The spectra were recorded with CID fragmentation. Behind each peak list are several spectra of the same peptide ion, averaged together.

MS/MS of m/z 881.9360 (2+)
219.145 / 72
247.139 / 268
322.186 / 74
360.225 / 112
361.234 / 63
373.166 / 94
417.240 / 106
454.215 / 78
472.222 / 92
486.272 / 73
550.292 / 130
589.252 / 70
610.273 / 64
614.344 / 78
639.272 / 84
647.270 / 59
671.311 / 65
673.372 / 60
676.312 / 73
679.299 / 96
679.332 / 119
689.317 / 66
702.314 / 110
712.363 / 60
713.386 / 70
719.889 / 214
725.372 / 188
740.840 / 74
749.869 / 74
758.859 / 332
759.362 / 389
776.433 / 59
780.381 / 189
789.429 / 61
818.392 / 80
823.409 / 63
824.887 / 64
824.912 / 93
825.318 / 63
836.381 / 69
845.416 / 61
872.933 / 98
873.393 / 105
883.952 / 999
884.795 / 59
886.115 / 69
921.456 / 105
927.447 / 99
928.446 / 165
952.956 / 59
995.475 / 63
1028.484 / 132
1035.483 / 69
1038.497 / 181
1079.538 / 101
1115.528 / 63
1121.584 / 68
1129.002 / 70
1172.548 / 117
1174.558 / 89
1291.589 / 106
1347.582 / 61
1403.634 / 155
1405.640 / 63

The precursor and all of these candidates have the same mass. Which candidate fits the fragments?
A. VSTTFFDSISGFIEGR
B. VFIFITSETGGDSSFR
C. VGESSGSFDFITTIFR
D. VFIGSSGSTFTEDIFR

D, VFIGSSGSTFTEDIFR.

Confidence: 0.99
What each peak is: 219.145: a2+ | 247.139: b2+ | 322.186: y2+ | 360.225: b3+ | 417.240: b4+ | 486.272: b5-H2O+ | 550.292: y4+ | 679.332: y5+ | 702.314: y13++ | 749.869: y14-H2O++ | 758.859: y14++ | 759.362: y14++ M+1 | 780.381: y6+ | 818.392: b9-H2O+ | 872.933: precursor-H2O++ | 927.447: y7+ | 1028.484: y8+ | 1115.528: y9+ | 1172.548: y10+ | 1403.634: y13+